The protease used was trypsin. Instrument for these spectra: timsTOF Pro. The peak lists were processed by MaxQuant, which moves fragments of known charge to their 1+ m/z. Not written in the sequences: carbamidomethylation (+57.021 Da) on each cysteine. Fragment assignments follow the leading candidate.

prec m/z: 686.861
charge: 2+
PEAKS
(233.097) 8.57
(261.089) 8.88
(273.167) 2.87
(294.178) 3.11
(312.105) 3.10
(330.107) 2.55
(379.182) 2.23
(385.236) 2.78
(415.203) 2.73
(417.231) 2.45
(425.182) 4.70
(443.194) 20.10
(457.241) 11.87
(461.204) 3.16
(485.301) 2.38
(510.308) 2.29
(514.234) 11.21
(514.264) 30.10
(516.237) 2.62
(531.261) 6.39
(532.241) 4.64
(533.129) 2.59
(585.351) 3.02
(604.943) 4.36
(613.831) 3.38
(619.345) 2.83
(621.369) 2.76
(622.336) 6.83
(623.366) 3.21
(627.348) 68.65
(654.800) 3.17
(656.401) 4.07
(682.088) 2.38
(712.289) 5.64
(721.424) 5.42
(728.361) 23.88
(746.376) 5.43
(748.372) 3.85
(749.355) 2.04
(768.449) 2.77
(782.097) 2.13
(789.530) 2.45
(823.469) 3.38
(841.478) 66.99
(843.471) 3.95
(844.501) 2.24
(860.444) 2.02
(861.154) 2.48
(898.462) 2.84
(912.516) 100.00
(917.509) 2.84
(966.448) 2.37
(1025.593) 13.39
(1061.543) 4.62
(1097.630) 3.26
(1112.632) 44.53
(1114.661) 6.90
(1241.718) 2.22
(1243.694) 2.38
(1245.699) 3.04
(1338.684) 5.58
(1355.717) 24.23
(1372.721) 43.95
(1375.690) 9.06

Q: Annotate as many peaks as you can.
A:
294.178 y2
457.241 y3
514.264 y4
627.348 y5
841.478 y6
912.516 y7
1025.593 y8
1112.632 y9
622.336 y10++
261.089 b2
461.204 b4
532.241 b5
746.376 b6
613.831 y10-NH3++
330.107 b3-H2O
443.194 b4-H2O
514.234 b5-H2O
728.361 b6-H2O
898.462 b8-H2O
531.261 b9-H2O++
233.097 a2

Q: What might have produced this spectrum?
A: EMSLAK[hydroxyisobutyryl]LGYFK, 90%

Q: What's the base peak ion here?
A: At m/z 912.516: y7, corresponding to the last 7 residues (AKLGYFK), charge 1+.

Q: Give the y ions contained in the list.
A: y2, y3, y4, y5, y6, y7, y8, y9 and y10.

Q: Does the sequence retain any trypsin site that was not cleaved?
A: None present.

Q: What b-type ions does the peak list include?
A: b2, b4, b5 and b6.